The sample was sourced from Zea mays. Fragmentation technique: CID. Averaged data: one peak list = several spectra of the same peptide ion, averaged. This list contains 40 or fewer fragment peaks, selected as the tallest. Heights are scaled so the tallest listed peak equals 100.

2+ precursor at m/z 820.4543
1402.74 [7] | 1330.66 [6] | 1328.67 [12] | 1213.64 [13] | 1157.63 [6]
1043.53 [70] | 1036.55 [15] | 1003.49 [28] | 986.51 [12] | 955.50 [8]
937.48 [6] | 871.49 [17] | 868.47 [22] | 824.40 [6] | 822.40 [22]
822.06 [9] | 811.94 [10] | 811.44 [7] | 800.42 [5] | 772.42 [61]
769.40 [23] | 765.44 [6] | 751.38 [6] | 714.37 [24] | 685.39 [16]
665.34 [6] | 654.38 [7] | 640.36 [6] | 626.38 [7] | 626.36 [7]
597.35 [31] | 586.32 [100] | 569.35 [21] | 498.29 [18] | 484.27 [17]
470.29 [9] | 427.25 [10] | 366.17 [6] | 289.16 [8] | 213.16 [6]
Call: VLVDGIGDVSVPSLGGR - firm
Modifications: none
Formula: C71H122N20O24
Intensity explained: 78%
Bond coverage: 11 of 16
Stretches of unproven order: V1-L2, P12-L14, G15-R17
Ions assigned: 289.16 y3 | 586.32 y6 | 685.39 y7 | 772.42 y8 | 871.49 y9 | 986.51 y10 | 1043.53 y11 | 1213.64 y13 | 1328.67 y14 | 714.37 y15++ | 213.16 b2 | 427.25 b4 | 484.27 b5 | 597.35 b6 | 654.38 b7 | 769.40 b8 | 868.47 b9 | 955.50 b10 | 751.38 b8-H2O | 937.48 b10-H2O | 1036.55 b11-H2O | 569.35 a6 | 626.38 a7 | 811.44 precursor-H2O++ | 811.94 precursor-H2O++ M+1